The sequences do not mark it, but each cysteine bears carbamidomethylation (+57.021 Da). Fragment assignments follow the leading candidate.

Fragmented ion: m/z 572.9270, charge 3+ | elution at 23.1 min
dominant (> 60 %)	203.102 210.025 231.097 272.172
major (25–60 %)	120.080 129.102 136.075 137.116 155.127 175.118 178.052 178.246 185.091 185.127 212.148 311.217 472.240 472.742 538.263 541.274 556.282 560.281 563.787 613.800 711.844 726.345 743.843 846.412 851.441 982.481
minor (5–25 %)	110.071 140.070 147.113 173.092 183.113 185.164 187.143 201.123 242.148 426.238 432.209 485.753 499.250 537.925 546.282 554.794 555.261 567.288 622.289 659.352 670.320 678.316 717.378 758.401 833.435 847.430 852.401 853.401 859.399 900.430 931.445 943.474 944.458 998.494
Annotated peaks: 155.13 y1, 212.15 y2, 311.22 y3, 426.24 y4, 541.27 y5, 851.44 y8, 998.49 y9, 556.28 y10^2+, 613.80 y11^2+, 678.32 y12^2+, 743.84 y13^2+, 231.10 b2, 137.12 y1-H2O, 833.44 y8-H2O, 711.84 y13-CH4SO^2+, 203.10 a2
Best candidate: TEMEDLM[Oxidation]SSK[Label:13C(6)15N(2)]DDVGK[Label:13C(6)15N(2)]
Assignment confidence: 90%
Could also be: TEM[Oxidation]EDLMSSK[Label:13C(6)15N(2)]DDVGK[Label:13C(6)15N(2)] - 5%
The doubt is over which residue is modified.
Modifications: oxidation on M7, a heavy SILAC label on K10 and a heavy SILAC label on K15; Monoisotopic mass: 1715.7565 Da; Backbone bonds with an ion: 11 of 14; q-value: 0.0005; Protein: Myosin-9 (MYH9, P35579); Position in protein: 1504-1518; Taxon: Homo sapiens; Order taken from the database: T1-E2, S8-K10

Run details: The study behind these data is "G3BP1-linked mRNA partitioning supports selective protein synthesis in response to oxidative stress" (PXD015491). This sample is of Homo sapiens origin. The study asks how the stress granule nucleator G3BP1 partitions mRNAs and proteins under arsenite-induced oxidative stress in prostate cancer PC-3 cells. For proteomics, APEX proximity labelling compared heavy SILAC cells expressing APEX-G3BP1 with light SILAC cells expressing empty APEX vector, with or without arsenite. Biotinylated proteins were pulled down with streptavidin and the light and heavy samples were mixed per run. Experimental condition: strain: PC-3; material: cells; extract: streptavidin pull-down of APEX-biotinylated proteins; silac mix: light empty-vector APEX control and heavy APEX-G3BP1. Proteolytic enzyme: trypsin. MS instrument: Orbitrap Fusion Lumos | fragmentation: HCD.